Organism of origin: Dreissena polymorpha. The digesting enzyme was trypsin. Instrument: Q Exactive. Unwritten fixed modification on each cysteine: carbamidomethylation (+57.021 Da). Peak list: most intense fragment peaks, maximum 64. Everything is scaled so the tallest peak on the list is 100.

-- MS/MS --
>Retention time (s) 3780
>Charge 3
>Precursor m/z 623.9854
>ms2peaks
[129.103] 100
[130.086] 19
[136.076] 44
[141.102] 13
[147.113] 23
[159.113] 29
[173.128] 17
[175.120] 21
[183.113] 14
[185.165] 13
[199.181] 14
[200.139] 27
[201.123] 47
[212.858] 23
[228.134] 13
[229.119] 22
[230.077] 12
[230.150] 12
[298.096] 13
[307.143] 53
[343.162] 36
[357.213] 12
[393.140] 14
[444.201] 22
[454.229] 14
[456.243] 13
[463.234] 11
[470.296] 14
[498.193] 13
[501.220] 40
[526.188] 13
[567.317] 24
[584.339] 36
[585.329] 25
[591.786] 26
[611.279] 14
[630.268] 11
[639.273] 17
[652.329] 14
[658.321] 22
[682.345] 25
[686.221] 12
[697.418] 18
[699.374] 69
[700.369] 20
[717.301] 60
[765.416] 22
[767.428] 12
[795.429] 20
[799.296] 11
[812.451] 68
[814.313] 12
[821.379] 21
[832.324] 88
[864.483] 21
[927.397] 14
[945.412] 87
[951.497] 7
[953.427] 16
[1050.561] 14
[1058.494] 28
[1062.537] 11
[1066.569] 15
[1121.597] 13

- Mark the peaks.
  - y1+, 147.11
- y2+, 307.14
- y3+, 444.20
- y4+, 501.22
- y5+, 630.27
- y6+, 717.30
- y7+, 832.32
- y8+, 945.41
- y9+, 1058.49
- b2+, 229.12
- b3+, 357.21
- b4+, 470.30
- b5+, 585.33
- b6+, 699.37
- b7+, 812.45
- y1-H2O+, 129.10
- y1-NH3+, 130.09
- y7-H2O+, 814.31
- y8-H2O+, 927.40
- b5-H2O+, 567.32
- b6-NH3+, 682.35
- b7-NH3+, 795.43
- a2+, 201.12
- int. NI-CO, 200.14
- int. NI, 228.13
- int. DN, 230.08
- int. HC, 298.10
- int. LDN, 343.16
- int. LDNI, 456.24

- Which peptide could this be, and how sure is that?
  DLKLDNILLDSEGHCK
Probability correct: 99%

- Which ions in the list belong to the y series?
  y1, y2, y3, y4, y5, y6, y7, y8 and y9.

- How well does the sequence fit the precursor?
  Theory gives m/z 623.9840; the error is then +2.2 ppm.